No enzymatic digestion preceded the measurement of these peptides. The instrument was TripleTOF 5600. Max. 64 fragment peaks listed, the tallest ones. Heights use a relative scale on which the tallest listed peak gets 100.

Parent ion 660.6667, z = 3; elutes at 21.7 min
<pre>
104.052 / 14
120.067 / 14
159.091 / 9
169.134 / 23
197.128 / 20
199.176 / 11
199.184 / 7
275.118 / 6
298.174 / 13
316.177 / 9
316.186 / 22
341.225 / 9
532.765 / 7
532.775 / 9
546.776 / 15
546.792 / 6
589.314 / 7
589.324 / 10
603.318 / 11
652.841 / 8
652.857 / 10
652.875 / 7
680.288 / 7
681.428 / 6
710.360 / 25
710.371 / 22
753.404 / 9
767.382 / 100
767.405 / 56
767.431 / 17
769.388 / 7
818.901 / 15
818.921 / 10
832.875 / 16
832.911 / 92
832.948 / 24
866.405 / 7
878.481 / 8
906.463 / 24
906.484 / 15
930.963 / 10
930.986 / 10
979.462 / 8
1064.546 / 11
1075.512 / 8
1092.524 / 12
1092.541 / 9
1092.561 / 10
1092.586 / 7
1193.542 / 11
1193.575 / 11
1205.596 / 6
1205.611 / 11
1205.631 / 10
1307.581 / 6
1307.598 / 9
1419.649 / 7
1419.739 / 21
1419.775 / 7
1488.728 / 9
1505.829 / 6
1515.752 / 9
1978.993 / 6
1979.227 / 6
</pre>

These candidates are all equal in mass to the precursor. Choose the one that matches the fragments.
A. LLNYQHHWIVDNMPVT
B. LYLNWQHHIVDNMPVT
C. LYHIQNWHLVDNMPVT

A
A count of matched b and y ions gives 15 for A, 12 for B and 13 for C.

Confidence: firm, 99%
Annotated peaks: imm(M) 104.052, y1 120.067, imm(W) 159.091, internal PV-CO 169.134, internal PV 197.128, a2 199.184, y3-H2O 298.174, y3 316.186, b3 341.225, b8(2+) 546.776, b9(2+) 603.318, b10(2+) 652.841, b11(2+) 710.360, b12(2+) 767.382, b6 769.388, b13(2+) 832.911, b7 906.463, b15(2+) 930.963, a8 1064.546, b8-NH3 1075.512, b8 1092.541, y10-H2O 1193.575, b9 1205.631, b11 1419.739, b12-H2O 1515.752